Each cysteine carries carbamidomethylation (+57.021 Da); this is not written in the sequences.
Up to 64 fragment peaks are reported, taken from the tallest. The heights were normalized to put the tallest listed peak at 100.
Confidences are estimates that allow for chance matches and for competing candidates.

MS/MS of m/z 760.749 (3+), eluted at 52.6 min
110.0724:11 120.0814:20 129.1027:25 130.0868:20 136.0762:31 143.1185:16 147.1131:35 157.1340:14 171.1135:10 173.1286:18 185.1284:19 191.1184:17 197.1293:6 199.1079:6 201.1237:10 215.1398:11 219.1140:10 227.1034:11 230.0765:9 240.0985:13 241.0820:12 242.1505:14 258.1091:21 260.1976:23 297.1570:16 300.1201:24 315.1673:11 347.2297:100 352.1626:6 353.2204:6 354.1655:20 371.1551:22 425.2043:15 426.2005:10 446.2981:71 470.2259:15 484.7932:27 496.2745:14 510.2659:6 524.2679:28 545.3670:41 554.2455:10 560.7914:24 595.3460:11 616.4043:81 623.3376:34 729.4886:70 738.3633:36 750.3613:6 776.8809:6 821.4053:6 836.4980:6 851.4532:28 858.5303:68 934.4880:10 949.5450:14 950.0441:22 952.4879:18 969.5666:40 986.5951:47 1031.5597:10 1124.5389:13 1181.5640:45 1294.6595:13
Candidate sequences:
* LAMAHVDLTGDGLQELAVVSLK (0.99)
Chemical formula: C100H170N26O32S | Calculated monoisotopic mass: 2279.2195 Da | Intensity explained: 74% | Source protein: KICSTOR complex protein kaptin (KPTN, Q9Y664) | Position in protein: 367-388 | Species: Homo sapiens | Neutral mass: 2279.225 Da | Order taken from the database: L1-A2, M3-H5, G10-D11
Peak annotations: 147.1131: y1; 260.1976: y2; 347.2297: y3; 446.2981: y4; 545.3670: y5; 616.4043: y6; 729.4886: y7; 858.5303: y8; 986.5951: y9; 185.1284: b2; 524.2679: b5; 623.3376: b6; 738.3633: b7; 851.4532: b8; 952.4879: b9; 1124.5389: b11; 1181.5640: b12; 1294.6595: b13; 129.1027: y1-18; 130.0868: y1-17; 215.1398: y4-17(2+); 969.5666: y9-17; 484.7932: y9-18(2+); 934.4880: b9-18; 157.1340: a2; 496.2745: a5; 143.1185: internal-GL-28; 171.1135: internal-GL; 173.1286: internal-SL-28; 201.1237: internal-SL; 230.0765: internal-GDG; 240.0985: internal-QE-18; 242.1505: internal-LQ; 258.1091: internal-QE; 352.1626: internal-HVD; 110.0724: H immonium

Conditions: The sample was prepared from Homo sapiens. Ions fragmented via HCD.